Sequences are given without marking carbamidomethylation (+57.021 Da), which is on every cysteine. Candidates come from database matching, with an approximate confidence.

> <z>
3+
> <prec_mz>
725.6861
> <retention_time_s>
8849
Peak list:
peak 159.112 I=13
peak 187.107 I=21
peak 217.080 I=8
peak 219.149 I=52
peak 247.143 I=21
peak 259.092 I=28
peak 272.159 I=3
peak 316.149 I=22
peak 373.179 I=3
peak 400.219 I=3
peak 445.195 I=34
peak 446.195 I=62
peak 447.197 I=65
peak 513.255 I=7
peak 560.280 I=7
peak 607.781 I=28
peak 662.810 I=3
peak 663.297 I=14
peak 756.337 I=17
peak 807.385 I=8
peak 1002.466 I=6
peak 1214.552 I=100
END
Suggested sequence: VFSEVTGLQPDFVQDNHSR (90%)
Mods: none
Molecular formula: C95H143N27O32
Mass error: -1.3 ppm
Explained intensity: 55%
Bonds covered: 6 of 18
Taxon: Pseudomonas putida
Precursor neutral mass: 2174.036 Da
Interpreted peaks:
  217.080 internal SE
  219.149 a2
  247.143 b2
  272.159 internal TGL
  316.149 internal SEV
  400.219 internal TGLQ
  513.255 y4
  607.781 y10^2
  662.810 y11-18^2
  663.297 y11-17^2
  756.337 y6
  807.385 y14^2
  1002.466 y8
  1214.552 y10

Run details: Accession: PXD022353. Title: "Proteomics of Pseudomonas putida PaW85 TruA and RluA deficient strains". Organism: Pseudomonas putida KT2440. Digest: trypsin. Spectrometer: LTQ Orbitrap XL.